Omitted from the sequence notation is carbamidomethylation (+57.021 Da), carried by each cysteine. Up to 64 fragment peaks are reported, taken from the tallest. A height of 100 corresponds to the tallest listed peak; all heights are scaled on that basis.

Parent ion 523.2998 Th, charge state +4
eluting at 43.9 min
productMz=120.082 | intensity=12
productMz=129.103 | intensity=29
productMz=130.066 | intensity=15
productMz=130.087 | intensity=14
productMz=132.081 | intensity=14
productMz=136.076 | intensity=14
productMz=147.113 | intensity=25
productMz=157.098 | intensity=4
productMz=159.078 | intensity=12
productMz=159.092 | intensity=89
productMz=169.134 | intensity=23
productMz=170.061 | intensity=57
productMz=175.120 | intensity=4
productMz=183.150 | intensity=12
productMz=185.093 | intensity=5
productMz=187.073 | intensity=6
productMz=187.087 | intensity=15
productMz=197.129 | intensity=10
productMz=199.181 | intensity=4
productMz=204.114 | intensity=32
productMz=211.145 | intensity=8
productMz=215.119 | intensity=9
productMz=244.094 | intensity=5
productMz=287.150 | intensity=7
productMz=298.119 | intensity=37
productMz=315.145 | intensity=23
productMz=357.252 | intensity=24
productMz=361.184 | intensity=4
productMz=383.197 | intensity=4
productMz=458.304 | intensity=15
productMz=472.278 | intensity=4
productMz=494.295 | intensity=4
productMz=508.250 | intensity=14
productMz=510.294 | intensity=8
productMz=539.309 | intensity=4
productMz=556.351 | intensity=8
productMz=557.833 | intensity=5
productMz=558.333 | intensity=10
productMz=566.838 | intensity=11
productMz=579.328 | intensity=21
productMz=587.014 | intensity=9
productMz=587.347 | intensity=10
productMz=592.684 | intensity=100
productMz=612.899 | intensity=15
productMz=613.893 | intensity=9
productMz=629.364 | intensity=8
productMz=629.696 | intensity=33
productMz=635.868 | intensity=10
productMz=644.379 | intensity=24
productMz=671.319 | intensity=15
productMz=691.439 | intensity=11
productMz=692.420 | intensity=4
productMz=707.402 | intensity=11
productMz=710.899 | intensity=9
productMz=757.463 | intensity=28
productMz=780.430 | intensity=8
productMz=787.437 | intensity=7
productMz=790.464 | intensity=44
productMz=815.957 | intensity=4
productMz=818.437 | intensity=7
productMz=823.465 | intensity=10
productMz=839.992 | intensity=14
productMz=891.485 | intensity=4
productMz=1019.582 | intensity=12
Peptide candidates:
1. WQPVWRPAPSKLWTPIK | 99%
Modified residues: none; Error: +3.6 ppm; Bonds covered: 8 of 16; From protein: Protein FAM53C (FAM53C, Q9NYF3); Measured neutral mass: 2089.170 Da; Order taken from the database: W1-Q2, W5-K11, P15-I16
What each peak is: 147.113 is y1 | 357.252 is y3 | 458.304 is y4 | 644.379 is y5 | 757.463 is y6 | 790.464 is y13^2 | 839.992 is y14^2 | 592.684 is y15^3 | 315.145 is b2 | 129.103 is y1-18 | 130.087 is y1-17 | 298.119 is b2-17 | 287.150 is a2 | 157.098 is int(PS-28) | 169.134 is int(PV-28) | 183.150 is int(PI-28) | 185.093 is int(PS) | 197.129 is int(PV) | 211.145 is int(PI) | 539.309 is int(PVWR) | 707.402 is int(PVWRPA) | 159.092 is immonium W

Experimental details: Organism(s): Homo sapiens. Enzymatic digestion was performed using trypsin. These are HCD spectra.